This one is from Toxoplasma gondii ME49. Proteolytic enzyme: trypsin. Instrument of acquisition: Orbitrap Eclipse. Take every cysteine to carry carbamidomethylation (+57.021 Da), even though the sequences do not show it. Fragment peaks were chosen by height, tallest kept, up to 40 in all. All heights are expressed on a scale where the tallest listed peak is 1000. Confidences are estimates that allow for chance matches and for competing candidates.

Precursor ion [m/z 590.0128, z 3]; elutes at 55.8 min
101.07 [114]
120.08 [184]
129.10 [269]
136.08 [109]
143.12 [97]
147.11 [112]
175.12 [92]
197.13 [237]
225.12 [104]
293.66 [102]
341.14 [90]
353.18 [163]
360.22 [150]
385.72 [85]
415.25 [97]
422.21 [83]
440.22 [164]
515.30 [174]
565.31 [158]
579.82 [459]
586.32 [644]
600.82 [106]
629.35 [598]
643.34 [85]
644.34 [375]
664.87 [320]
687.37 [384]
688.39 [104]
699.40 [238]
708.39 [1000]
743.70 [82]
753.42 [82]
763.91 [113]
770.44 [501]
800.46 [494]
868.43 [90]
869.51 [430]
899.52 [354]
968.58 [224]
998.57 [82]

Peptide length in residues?
17 residues in total.

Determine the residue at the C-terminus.
K, lysine.

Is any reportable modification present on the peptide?
No, none to report.

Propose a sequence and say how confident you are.
KLVTEQAVVLTPEGGVK (99%)

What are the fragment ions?
586.32: y6
770.44: b7
800.46: y8
869.51: b8
687.37: y7
899.52: y9
129.10: y1-18
699.40: b6
968.58: b9
440.22: internal PEGGV
360.22: y4
101.07: imm Q
147.11: y1
293.66: y6(2+)
341.14: internal PEGG
385.72: b7(2+)
753.42: b7-17

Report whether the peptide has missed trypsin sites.
The chain stayed uncut after K1, which makes 1.

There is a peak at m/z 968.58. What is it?
At m/z 968.58: b9, corresponding to the first 9 residues (KLVTEQAVV), charge 1+.

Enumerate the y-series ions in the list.
y1, y4, y6, y7, y8 and y9.